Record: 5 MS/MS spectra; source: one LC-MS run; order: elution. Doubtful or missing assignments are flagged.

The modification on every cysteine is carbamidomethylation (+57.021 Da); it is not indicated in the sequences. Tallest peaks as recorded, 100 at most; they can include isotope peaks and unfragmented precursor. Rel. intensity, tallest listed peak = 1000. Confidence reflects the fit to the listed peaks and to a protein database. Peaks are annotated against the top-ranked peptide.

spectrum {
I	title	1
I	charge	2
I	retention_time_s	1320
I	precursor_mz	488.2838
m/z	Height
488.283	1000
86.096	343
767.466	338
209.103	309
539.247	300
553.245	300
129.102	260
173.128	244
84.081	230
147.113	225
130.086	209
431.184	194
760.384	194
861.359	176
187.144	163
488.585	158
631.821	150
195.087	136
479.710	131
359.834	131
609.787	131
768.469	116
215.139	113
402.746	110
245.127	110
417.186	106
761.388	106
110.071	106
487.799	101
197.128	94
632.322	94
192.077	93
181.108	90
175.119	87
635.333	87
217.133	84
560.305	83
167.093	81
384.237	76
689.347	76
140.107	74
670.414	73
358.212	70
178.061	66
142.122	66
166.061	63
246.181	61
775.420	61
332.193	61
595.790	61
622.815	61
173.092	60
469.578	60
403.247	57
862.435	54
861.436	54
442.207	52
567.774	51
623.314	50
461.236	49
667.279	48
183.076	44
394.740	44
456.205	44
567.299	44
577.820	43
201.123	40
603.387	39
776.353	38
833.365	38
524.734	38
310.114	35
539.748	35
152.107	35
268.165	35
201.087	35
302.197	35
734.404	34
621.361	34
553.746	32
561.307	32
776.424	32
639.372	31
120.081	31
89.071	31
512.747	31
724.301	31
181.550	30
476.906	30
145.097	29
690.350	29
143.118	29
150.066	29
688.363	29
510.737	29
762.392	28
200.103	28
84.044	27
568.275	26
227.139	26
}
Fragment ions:
147.113 y1 +K
670.414 y5
767.466 y6 +P
384.237 y6++
209.103 b2 +AH
129.102 y1-H2O
130.086 y1-NH3
181.108 a2
488.283 precursor++
621.361 PPELK[+56.0262] internal
84.044 imm E-H2O
84.081 imm K-NH3
86.096 imm L/I
110.071 imm H
768.469 y6 isotope
Likeliest peptide: AHPPELK[+56.0262]K
Reliability: good
Lower-ranked matches: n/a

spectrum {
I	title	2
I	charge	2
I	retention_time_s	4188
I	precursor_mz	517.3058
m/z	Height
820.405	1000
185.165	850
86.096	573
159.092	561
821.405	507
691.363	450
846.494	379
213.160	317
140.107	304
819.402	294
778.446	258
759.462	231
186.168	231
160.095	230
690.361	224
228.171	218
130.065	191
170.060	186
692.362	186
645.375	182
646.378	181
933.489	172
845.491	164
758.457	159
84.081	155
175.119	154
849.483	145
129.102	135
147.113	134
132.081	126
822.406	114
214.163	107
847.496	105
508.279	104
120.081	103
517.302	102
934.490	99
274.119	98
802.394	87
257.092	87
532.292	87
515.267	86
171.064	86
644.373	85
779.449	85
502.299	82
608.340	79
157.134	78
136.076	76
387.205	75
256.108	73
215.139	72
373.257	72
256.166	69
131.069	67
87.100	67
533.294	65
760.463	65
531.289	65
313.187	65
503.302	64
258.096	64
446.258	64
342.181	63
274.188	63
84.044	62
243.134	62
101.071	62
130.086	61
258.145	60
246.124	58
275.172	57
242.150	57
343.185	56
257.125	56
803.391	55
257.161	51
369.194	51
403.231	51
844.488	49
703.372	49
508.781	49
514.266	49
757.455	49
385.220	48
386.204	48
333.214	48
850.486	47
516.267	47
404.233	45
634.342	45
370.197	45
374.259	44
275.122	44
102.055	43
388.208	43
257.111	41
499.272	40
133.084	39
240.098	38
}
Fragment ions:
147.113 y1 +K
333.214 y3 +SV
608.340 y5 +FQ
778.446 y7 +GI
849.483 y8 +A
256.166 b2 +K[+56.0262]A
313.187 b3 +G
129.102 y1-H2O
130.086 y1-NH3
386.204 b7-NH3++
157.134 a1
228.171 a2
84.044 imm Q-NH3
84.081 imm K-NH3
86.096 imm L/I
101.071 imm Q
120.081 imm F
87.100 imm L/I isotope
779.449 y7 isotope
850.486 y8 isotope
Likeliest peptide: K[+56.0262]AGIFQSVK
Reliability: fair
Lower-ranked matches: n/a

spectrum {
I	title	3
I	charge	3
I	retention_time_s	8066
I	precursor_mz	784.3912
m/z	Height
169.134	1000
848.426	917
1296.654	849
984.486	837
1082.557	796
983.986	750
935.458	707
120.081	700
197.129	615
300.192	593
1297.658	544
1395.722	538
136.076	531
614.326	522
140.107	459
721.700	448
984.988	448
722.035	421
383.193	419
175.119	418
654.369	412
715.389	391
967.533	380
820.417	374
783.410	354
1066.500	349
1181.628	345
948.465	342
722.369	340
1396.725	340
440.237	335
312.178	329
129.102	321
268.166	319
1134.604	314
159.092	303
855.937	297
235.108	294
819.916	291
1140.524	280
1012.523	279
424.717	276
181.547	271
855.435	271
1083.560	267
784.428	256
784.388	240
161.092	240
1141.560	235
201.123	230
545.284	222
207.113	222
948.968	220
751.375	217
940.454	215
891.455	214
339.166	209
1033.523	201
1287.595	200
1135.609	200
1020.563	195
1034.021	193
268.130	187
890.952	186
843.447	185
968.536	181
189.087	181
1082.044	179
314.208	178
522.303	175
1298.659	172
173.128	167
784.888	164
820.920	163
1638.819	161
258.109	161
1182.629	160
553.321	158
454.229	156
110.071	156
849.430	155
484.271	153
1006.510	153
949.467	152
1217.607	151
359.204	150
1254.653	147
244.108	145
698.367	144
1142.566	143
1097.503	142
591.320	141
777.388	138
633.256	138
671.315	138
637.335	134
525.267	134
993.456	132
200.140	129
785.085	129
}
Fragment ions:
175.119 y1 +R
312.178 y2 +H
440.237 y3 +Q
553.321 y4 +L
654.369 y5 +T
967.533 y7 +K[+56.0262]E
484.271 y7++
1082.557 y8 +D
1181.628 y9 +V
591.320 y9++
1296.654 y10 +D
1395.722 y11 +V
698.367 y11++
1638.819 y13 +GW
819.916 y13++
855.435 y14++ +A
890.952 y15++ +A
948.465 y16++ +D
983.986 y17++ +A
1033.523 y18++ +V
1082.044 y19++ +P
721.700 y19+++
189.087 b2 +TS
268.130 b3-H2O
161.092 a2
784.388 precursor+++
258.109 ADA internal
268.166 PVA internal
383.193 PVAD internal
454.229 PVADA internal
525.267 PVADAA internal
110.071 imm H
159.092 imm W
722.035 y19+++ isotope
722.369 y19+++ 2nd isotope
820.417 y13++ isotope
820.920 y13++ 2nd isotope
855.937 y14++ isotope
891.455 y15++ isotope
948.968 y16++ isotope
949.467 y16++ 2nd isotope
968.536 y7 isotope
984.486 y17++ isotope
984.988 y17++ 2nd isotope
1034.021 y18++ isotope
1083.560 y8 isotope
1182.629 y9 isotope
1297.658 y10 isotope
1298.659 y10 2nd isotope
1396.725 y11 isotope
Likeliest peptide: TSPVADAAGWVDVDK[+56.0262]ETLQHR
Reliability: good
Lower-ranked matches: n/a

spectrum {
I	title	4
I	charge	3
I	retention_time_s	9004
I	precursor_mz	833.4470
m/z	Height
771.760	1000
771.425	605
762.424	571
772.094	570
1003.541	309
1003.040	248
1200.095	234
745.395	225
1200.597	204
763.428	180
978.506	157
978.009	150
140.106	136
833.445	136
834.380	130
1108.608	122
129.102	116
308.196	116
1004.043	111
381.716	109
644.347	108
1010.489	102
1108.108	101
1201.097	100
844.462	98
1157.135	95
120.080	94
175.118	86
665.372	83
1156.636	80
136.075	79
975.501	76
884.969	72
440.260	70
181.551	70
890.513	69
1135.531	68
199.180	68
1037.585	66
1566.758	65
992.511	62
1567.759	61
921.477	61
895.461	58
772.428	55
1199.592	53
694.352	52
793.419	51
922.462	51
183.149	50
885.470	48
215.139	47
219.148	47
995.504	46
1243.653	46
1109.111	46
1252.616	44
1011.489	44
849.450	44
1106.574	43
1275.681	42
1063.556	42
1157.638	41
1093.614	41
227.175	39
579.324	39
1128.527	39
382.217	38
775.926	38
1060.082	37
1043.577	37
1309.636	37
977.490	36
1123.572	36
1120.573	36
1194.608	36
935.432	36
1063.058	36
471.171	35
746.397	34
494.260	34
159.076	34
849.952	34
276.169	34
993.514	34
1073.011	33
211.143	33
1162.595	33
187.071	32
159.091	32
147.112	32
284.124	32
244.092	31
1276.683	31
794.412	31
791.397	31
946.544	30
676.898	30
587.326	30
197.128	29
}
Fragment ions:
175.118 y1 +R
440.260 y4 +PPA
665.372 y6 +PQ
762.424 y7 +P
381.716 y7++
890.513 y8 +K
1037.585 y9 +F
1003.040 y17++
1108.108 y19++ +PL
1156.636 y20++ +P
771.425 y20+++
187.071 b2 +GE
284.124 b3 +P
494.260 b5 +PL
745.395 y7-NH3
159.076 a2
833.445 precursor+++
308.196 PPL internal
471.171 PEED internal
120.080 imm F
382.217 y7++ isotope
746.397 y7-NH3 isotope
763.428 y7 isotope
771.760 y20+++ isotope
772.094 y20+++ 2nd isotope
772.428 y20+++ 3rd isotope
1003.541 y17++ isotope
1004.043 y17++ 2nd isotope
1108.608 y19++ isotope
1109.111 y19++ 2nd isotope
1157.135 y20++ isotope
1157.638 y20++ 2nd isotope
Likeliest peptide: GEPPLPEEDLSK[+56.0262]LFKPPQPPAR
Reliability: speculative
Lower-ranked matches: GEPPLPEEDLSKLFK[+56.0262]PPQPPAR - speculative

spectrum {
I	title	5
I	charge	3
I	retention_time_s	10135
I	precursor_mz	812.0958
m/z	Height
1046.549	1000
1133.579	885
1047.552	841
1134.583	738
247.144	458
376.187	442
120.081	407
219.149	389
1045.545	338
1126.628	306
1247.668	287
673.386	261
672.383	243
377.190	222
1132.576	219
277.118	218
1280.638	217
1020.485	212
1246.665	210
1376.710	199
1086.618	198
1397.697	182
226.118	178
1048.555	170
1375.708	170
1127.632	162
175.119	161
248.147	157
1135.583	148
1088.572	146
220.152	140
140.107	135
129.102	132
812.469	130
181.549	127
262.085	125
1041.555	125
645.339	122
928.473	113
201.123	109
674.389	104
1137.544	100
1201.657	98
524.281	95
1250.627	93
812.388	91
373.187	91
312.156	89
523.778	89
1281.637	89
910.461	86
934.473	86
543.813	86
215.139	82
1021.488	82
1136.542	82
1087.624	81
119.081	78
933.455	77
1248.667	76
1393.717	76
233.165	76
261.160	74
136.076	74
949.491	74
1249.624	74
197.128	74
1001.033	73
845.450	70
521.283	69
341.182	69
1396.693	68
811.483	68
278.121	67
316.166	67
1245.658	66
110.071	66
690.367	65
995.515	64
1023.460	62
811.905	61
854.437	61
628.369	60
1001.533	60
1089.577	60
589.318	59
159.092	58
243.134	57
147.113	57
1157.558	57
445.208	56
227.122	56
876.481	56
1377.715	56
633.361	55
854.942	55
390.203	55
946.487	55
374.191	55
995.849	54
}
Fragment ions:
589.318 y4
690.367 y5 +T
933.455 y7 +DQ
1020.485 y8 +S
1133.579 y9 +L
1280.638 y10 +F
1393.717 y11 +I
628.369 b6
928.473 b9 +ADN
1041.555 b10 +I
1375.708 y11-H2O
1376.710 y11-NH3
910.461 b9-H2O
120.081 imm F
1021.488 y8 isotope
1134.583 y9 isotope
1135.583 y9 2nd isotope
1281.637 y10 isotope
1377.715 y11-NH3 isotope
Likeliest peptide: QATTIIADNIIFLSDQTKEK[+56.0262]E
Reliability: fair
Lower-ranked matches: QATTIIADNIIFLSDQTK[+56.0262]EKE - speculative

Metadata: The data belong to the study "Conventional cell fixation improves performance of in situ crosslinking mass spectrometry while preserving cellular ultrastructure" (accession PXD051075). The study's record names Escherichia coli and Homo sapiens. Experimental condition: strain: A549; material: cells; treatment: 4% formaldehyde fixation; dose: 1 mM labeling reagent; time: 30 min labeling; medium: Ham's F-12K with 10% FBS. The peptides result from digestion with trypsin. Peptides were fragmented with HCD and the spectra were recorded on Orbitrap Eclipse.